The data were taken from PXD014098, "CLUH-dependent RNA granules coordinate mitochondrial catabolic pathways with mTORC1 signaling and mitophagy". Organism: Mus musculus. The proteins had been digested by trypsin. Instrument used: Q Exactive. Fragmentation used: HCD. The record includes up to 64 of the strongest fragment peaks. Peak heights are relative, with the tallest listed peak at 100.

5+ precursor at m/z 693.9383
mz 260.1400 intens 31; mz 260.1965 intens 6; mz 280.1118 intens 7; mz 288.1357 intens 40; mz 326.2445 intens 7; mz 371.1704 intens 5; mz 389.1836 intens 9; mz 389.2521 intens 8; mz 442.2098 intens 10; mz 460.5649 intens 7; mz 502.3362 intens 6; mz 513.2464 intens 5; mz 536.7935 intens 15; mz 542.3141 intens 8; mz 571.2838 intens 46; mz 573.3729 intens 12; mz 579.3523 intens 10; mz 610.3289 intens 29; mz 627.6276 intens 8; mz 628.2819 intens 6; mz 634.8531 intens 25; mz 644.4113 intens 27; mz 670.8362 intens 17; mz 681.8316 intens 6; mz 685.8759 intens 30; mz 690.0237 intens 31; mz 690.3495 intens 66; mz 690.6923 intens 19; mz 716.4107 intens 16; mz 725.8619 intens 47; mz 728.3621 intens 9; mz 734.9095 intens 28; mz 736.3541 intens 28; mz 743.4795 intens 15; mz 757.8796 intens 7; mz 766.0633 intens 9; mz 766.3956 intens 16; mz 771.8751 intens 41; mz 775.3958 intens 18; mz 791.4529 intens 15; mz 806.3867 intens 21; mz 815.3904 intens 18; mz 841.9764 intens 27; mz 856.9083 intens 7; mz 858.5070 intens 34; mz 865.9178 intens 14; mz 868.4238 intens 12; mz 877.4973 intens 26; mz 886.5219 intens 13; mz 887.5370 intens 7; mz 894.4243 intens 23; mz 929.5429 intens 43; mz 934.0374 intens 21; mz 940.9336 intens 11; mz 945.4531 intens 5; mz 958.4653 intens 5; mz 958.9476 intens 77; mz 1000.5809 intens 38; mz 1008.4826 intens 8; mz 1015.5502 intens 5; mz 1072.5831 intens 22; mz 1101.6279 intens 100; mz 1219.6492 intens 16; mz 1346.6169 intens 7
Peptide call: not identified
Precursor neutral mass: 3464.655 Da